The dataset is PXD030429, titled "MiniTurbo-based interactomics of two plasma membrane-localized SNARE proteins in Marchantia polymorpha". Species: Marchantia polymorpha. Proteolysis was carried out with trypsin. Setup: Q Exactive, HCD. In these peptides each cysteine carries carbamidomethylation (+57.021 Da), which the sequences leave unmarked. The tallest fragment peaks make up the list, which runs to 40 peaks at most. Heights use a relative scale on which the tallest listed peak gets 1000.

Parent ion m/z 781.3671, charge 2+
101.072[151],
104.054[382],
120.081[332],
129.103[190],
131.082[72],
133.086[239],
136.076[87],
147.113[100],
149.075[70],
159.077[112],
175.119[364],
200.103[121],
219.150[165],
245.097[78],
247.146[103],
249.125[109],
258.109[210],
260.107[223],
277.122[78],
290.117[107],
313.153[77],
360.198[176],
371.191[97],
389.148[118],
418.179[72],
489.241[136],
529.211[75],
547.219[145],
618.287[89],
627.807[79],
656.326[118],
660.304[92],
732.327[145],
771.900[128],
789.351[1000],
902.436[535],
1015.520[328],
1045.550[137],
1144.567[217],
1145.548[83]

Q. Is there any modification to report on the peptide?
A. No reportable modification.

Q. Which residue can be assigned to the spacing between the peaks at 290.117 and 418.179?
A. Subtraction gives 128.062, which matches the residue mass of glutamine (Q) (128.059).

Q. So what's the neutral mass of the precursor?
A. 1560.720 Da, calculated as (m/z − 1.00728) × 2.

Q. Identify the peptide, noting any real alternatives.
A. SAMQELLGNEEGQR, 99%

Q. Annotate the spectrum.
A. Q immonium = 101.072, M immonium = 104.054, a2 = 131.082, b2 = 159.077, y1 = 175.119, int. QE = 258.109, int. MQ = 260.107, b3 = 290.117, y3 = 360.198, int. QEL = 371.191, int. MQE = 389.148, b4 = 418.179, y4 = 489.241, b5-H2O = 529.211, b5 = 547.219, y5 = 618.287, y11-H2O++ = 627.807, b6 = 660.304, y6 = 732.327, y7 = 789.351, y8 = 902.436, y9 = 1015.520, y10 = 1144.567

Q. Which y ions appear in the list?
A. y1, y3, y4, y5, y6, y7, y8, y9 and y10.

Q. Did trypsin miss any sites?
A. There are none.

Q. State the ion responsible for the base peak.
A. m/z 789.351, ion y7, the last 7 residues (GNEEGQR), charge 1+.